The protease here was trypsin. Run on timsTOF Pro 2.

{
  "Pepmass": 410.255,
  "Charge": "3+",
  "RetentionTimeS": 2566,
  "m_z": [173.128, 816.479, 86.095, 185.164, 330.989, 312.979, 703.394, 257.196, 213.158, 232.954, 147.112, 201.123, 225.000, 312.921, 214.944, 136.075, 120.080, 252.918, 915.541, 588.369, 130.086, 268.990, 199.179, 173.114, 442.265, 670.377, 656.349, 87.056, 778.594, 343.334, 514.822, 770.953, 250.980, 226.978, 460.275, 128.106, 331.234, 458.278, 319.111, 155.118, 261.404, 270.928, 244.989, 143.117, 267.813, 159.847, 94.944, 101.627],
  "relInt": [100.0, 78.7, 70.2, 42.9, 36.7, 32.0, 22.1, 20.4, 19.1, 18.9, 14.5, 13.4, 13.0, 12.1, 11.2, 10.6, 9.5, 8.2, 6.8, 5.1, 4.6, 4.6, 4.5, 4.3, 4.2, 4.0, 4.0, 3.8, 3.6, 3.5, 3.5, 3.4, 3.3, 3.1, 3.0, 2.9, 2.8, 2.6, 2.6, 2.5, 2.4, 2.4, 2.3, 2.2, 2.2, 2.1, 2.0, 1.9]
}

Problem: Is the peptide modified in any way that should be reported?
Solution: Modifications to report: none.

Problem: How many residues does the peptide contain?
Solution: Length: 11 residues.

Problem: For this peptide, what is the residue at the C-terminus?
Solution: Lysine [K].

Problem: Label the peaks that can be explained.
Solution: y1 +K at 147.112, y3 +AI at 331.234, y4 +E at 460.275, y5 +K at 588.369, y6 +D at 703.394, y7 +L at 816.479, y8 +V at 915.541, y8^2 at 458.278, y9^2 +I at 514.822, b2 +SL at 201.123, y1-17 at 130.086, y4-18 at 442.265, a2 at 173.128, IV-28 internal at 185.164, IV internal at 213.158, immonium L/I at 86.095

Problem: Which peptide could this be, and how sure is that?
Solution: SLIVLDKEAIK
How sure: almost certain, 99%

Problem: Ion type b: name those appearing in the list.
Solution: b2.